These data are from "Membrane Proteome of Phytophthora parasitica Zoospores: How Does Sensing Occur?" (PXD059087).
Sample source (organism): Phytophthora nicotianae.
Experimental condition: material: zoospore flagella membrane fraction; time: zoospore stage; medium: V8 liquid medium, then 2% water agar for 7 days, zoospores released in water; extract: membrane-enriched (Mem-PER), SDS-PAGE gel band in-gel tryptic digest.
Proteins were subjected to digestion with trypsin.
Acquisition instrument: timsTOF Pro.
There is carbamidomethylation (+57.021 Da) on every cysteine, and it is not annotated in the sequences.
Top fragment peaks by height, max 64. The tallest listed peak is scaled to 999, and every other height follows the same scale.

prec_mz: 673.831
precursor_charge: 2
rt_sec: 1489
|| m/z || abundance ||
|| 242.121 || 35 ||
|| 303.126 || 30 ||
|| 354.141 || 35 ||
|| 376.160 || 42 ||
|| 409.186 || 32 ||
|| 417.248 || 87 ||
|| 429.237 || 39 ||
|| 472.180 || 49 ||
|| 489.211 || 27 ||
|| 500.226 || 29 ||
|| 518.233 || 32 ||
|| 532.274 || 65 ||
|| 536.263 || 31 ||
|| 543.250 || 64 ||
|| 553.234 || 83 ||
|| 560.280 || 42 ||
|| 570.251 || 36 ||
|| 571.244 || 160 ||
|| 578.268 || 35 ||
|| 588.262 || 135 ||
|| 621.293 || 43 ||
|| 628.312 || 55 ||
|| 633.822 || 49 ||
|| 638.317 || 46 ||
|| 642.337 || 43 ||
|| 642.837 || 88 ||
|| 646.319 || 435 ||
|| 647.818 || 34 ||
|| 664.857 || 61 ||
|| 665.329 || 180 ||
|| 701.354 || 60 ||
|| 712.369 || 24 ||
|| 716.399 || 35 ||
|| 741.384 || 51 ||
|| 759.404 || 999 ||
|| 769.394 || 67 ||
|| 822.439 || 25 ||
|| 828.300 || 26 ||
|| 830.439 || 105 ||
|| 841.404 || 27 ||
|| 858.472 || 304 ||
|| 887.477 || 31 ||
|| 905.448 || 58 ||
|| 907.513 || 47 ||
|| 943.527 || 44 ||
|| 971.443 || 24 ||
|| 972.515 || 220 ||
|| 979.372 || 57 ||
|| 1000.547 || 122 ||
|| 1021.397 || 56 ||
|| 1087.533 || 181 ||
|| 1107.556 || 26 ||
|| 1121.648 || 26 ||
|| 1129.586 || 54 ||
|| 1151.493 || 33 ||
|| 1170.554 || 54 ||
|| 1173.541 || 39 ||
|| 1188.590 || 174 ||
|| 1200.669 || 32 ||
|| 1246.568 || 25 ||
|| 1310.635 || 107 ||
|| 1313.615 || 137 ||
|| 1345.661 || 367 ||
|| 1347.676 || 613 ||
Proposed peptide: ASTDNVLNDIER (secure, 99%)
Calculated monoisotopic mass: 1345.6474 Da
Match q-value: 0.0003
Matched peaks:
ion	m/z
y6	759.404
y5	646.319
y7	858.472
y8	972.515
y9	1087.533
y10	1188.590
b6-NH3	571.244
b6	588.262
y3	417.248
y4	532.274
b7	701.354
y5-H2O	628.312
y11^2	638.317
b6-H2O	570.251